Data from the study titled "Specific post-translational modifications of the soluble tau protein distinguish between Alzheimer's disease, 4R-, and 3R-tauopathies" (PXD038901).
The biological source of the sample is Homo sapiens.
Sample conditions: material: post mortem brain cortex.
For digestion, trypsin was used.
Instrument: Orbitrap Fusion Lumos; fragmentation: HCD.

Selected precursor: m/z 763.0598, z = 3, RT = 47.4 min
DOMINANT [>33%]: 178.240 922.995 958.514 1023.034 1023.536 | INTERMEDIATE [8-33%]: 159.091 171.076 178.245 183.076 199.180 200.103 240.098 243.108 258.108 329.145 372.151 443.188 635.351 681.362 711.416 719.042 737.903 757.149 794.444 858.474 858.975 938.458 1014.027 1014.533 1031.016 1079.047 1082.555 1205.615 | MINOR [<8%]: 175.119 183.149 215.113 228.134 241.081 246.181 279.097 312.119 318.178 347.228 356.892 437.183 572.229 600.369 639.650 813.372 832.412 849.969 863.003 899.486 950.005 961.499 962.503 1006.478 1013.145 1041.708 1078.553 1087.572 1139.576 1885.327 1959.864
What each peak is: 215.113 a2, 240.098 QE-H2O internal, 243.108 b2, 246.181 y2, 258.108 QE internal, 329.145 QEA internal, 347.228 y3, 372.151 b3, 443.188 b4, 572.229 b5, 681.362 y12 2+, 737.903 y13 2+, 794.444 y14 2+, 813.372 b7, 849.969 y15-NH3 2+, 858.474 y15 2+, 858.975 y15 2+ M+1, 922.995 y16 2+, 938.458 y8, 950.005 y17-NH3 2+, 958.514 y17 2+, 1014.027 y18-H2O 2+, 1014.533 y18-H2O 2+ M+1, 1023.034 y18 2+, 1023.536 y18 2+ M+1, 1078.553 y19-NH3 2+, 1079.047 y19-NH3 2+ M+1, 1082.555 b9, 1139.576 b10, 1205.615 y11
Match: (+43.01)-AQEAEQLLRGPLGDQYQTVK (65%)
Neutral mass: 2286.158 Da